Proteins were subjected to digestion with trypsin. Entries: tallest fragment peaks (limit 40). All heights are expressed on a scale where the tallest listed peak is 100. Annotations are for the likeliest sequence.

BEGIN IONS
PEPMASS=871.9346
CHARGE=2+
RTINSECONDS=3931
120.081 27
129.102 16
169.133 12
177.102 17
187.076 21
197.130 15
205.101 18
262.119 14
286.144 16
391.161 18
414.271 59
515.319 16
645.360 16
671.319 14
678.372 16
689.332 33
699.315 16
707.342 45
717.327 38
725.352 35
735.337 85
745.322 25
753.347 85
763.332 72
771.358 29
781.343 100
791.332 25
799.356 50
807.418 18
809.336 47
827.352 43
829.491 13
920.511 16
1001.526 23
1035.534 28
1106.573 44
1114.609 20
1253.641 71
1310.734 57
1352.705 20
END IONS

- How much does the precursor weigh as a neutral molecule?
  1741.855 Da; that is (m/z − 1.00728) times 2.

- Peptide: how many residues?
  Length: 16 residues.

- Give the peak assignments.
  - 1253.64: y11
- 414.27: y4
- 1106.57: y10
- 1035.53: y9
- 120.08: F immonium
- 1352.71: y12
- 391.16: b4
- 807.42: y7
- 177.10: a2
- 515.32: y5
- 129.10: y1-H2O
- 920.51: y8
- 262.12: b3

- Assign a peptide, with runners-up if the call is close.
  GFGEVFAN[+0.9840]IEYTPIGK
Chance of being right: 0.99

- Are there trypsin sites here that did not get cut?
  Missed cleavages: none.